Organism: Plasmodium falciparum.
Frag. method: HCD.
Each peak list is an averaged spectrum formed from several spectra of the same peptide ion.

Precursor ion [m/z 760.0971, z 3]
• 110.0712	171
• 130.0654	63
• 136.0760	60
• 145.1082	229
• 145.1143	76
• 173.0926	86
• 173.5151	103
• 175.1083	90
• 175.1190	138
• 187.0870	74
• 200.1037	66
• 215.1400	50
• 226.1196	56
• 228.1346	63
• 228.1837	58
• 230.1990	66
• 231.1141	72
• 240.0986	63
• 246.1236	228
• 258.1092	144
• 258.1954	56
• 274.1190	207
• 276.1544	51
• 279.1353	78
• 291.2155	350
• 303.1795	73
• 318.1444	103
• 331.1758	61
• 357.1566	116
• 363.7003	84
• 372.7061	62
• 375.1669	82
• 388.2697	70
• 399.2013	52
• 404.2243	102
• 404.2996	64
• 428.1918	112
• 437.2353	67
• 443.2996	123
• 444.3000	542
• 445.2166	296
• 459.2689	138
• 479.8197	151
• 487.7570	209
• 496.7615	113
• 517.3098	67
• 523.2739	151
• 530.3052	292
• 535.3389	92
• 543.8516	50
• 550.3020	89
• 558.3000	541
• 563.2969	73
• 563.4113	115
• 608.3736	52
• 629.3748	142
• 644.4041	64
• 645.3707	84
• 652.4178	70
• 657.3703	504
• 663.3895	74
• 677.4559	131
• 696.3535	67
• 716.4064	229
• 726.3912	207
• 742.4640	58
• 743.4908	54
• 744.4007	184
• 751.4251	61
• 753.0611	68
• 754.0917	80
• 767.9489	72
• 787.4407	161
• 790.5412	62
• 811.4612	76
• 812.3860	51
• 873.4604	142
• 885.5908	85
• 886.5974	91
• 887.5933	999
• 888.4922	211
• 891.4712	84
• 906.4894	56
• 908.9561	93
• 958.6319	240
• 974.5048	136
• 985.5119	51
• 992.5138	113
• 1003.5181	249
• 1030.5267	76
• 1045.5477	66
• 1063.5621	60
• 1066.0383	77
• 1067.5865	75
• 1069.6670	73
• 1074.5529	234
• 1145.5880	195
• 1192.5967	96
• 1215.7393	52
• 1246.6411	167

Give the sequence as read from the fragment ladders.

For precursor m/z 760.0971 and charge 3+: neutral mass 2277.269 Da.

y series, C-terminal residue first, counted from water plus a proton (19.018):
y1 291.2155: +272.1977 = K(+144.10)
y2 563.4113: +272.1958 = K(+144.10)
y3 677.4559: +114.0446 = N
y4 790.5412: +113.0853 = L/I
y5 887.5933: +97.0521 = P
y6 958.6319: +71.0386 = A
y8 1215.7393: +257.1074 = a gap, perhaps A + W, or E + Q
Last y ion to whole peptide (MH+): 1062.54 = a gap, left open

b fragments, read from the N-terminus, starting with one proton (1.007):
b ion 331.1758: +330.1685 = a gap, perhaps W, or A + D, or E + G, after taking off the terminal +144.10
b ion 445.2166: +114.0408 = N
b ion 558.3000: +113.0834 = L/I
b ion 657.3703: +99.0703 = V
b ion 744.4007: +87.0304 = S
b ion 891.4712: +147.0705 = F
b ion 992.5138: +101.0426 = T
b ion 1063.5621: +71.0483 = A
b ion 1192.5967: +129.0346 = E

Given the precursor mass, the b ion at 1192.5967 and the y ion at 958.6319 break bonds that are 128.06 apart: Q

These singly charged ions give only part of the sequence: [330.1685]NLVSFTAEQAPLNK[iTRAQ4plex]K[iTRAQ4plex]. Read L as L or I.

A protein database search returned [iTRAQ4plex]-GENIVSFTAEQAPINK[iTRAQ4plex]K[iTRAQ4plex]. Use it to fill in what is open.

330.1685: [iTRAQ4plex]-GE, 330.166 by calculation
Peptide mass: 2277.269 Da (calculated).

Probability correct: 99%
Annotated peaks: 291.2155 (y1), 563.4113 (y2), 677.4559 (y3), 790.5412 (y4), 887.5933 (y5), 444.3000 (y5^2+), 958.6319 (y6), 479.8197 (y6^2+), 543.8516 (y7^2+), 1215.7393 (y8), 608.3736 (y8^2+), 767.9489 (y11^2+), 811.4612 (y12^2+), 331.1758 (b2), 445.2166 (b3), 558.3000 (b4), 657.3703 (b5), 744.4007 (b6), 891.4712 (b7), 992.5138 (b8), 1063.5621 (b9), 1192.5967 (b10), 1069.6670 (y7-NH3), 535.3389 (y7-NH3^2+), 428.1918 (b3-NH3), 726.3912 (b6-H2O), 873.4604 (b7-H2O), 974.5048 (b8-H2O), 1045.5477 (b9-H2O), 303.1795 (a2), 530.3052 (a4), 629.3748 (a5), 716.4064 (a6), 754.0917 (parent-H2O^3+), 173.0926 (internal-TA), 200.1037 (internal-QA), 228.1346 (internal-NI), 240.0986 (internal-EQ-H2O), 258.1092 (internal-EQ), 145.1082 (tag ion)